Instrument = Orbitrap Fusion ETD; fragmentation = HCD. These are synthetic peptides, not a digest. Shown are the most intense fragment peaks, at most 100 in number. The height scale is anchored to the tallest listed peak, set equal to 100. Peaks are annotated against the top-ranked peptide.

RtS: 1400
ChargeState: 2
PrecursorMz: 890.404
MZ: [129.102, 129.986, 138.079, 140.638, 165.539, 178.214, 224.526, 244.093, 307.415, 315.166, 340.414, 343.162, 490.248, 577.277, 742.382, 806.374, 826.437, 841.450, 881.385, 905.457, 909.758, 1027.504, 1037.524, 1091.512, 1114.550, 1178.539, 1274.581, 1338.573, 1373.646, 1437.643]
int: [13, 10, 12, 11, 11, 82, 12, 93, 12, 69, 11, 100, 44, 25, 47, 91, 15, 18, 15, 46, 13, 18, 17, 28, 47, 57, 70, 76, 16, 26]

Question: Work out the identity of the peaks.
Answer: 490.248 y4, 577.277 y5 +S, 806.374 y8 +GTA, 905.457 y9 +V, 1091.512 y11 +GE, 1178.539 y12 +S, 1338.573 y13 +C[Carbamidomethyl], 1437.643 y14 +V, 244.093 b3 +DAG, 343.162 b4 +V, 742.382 y8-64, 841.450 y9-64, 1027.504 y11-64, 1114.550 y12-64, 1274.581 y13-64, 1373.646 y14-64, 315.166 a4, 881.385 prec-18(2+)

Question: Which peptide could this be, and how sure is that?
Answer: DAGVVC[Carbamidomethyl]SGEVGTASPM[Oxidation]AR
Estimated confidence: near certain, 99%
Also possible: none

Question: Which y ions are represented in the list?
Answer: y4, y5, y8, y9, y11, y12, y13 and y14.

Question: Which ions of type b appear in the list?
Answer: b3 and b4.

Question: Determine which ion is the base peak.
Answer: m/z 343.162 is b4: the first 4 residues (DAGV), charge 1+.

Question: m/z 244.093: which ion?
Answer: Ion: b3. m/z: 244.093. Corresponds to the first 3 residues (DAG), charge 1+.